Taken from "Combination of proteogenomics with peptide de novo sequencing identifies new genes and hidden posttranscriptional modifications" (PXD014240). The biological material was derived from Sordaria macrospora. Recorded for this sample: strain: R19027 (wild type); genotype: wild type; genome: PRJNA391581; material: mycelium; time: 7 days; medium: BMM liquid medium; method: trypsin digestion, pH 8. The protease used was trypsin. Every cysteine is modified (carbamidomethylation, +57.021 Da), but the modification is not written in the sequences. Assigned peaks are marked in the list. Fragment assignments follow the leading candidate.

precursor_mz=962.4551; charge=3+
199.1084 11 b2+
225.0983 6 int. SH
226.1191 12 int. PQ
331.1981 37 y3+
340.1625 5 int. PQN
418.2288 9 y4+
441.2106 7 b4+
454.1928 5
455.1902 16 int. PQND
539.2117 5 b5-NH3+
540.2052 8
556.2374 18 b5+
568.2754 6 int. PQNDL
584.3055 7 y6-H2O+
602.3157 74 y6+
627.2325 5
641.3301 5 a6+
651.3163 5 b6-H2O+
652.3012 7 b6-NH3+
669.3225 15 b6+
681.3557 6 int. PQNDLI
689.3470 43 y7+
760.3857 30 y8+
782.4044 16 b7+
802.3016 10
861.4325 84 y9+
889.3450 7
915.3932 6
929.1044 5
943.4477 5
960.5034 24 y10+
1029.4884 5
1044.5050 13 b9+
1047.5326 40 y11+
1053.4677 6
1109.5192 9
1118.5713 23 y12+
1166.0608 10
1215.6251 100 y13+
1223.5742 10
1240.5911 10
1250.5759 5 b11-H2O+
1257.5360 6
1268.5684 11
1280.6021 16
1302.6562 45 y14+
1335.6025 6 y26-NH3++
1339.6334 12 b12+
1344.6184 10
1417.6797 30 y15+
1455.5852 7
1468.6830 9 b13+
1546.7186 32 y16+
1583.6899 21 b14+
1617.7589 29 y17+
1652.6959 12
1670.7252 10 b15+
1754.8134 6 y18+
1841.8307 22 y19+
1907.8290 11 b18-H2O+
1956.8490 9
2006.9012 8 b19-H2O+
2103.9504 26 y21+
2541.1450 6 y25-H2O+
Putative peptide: TPQNDLIFDSHAEDSPASVTASPSSPSK
Conf.: 0.99
Modifications: none
Precursor error: +2.5 ppm
Explained intensity: 84%
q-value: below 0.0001
Protein match: BTB domain-containing protein (SMACR_07310, A0A8S8ZHR1)
Taxon: Sordaria macrospora
Residues the ladder does not order: T1-P2, Q3-N4, F8-D9, P23-S24, P26-K28